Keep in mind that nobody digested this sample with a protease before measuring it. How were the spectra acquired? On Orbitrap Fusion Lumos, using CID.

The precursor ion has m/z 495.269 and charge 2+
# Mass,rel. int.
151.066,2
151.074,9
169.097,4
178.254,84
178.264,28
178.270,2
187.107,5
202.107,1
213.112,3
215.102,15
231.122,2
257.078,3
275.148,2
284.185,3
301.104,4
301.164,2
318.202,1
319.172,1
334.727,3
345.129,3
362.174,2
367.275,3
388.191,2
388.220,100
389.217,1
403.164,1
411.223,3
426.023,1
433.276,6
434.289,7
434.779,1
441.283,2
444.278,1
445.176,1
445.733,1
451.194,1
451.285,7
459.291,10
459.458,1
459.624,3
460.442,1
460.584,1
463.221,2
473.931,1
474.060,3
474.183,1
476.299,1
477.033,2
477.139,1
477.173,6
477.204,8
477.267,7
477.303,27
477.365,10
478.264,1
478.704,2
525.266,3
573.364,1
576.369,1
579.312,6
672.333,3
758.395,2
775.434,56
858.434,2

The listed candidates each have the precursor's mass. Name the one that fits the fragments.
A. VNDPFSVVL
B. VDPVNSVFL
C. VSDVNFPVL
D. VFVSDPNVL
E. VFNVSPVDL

Option B. Matches (b and y ions) = 1 for A, 6 for B, 2 for C, 1 for D and 1 for E.

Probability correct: 95%
Annotated peaks: 187.107 a2, 215.102 b2, 411.223 b4, 525.266 b5, 579.312 y5, 775.434 y7, 858.434 b8